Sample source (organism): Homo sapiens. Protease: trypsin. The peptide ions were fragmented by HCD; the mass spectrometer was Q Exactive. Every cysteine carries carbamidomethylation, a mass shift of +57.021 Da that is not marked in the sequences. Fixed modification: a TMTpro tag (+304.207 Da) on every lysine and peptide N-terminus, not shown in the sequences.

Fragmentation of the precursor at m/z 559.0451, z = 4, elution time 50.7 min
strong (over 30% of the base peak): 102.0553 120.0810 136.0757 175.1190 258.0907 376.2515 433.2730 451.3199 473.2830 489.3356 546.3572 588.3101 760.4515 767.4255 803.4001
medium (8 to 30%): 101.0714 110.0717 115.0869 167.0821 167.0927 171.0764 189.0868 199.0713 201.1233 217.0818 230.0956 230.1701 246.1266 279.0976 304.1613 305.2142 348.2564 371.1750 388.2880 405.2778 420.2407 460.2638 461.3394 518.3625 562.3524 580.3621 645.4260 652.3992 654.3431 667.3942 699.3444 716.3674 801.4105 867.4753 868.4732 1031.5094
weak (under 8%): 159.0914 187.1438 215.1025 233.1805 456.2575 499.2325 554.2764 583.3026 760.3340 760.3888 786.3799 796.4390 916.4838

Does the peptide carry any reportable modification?
No, there is none to report.

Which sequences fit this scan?
AIYDTPCIQAESEK [almost certain]

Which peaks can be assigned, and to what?
y1	451.3199
imm. Y	136.0757
b1	376.2515
b2	489.3356
b4	767.4255
imm. E	102.0553
whole tag	305.2142
y3	667.3942
b3	652.3992
y2	580.3621
b5	868.4732
imm. Q	101.0714
PCI internal	371.1750
y5	867.4753
a1	348.2564
a2	461.3394
y2-H2O	562.3524
PCIQ internal	499.2325
y4	796.4390

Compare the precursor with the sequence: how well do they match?
The calculated value is m/z 559.0471, and the resulting error is -3.6 ppm.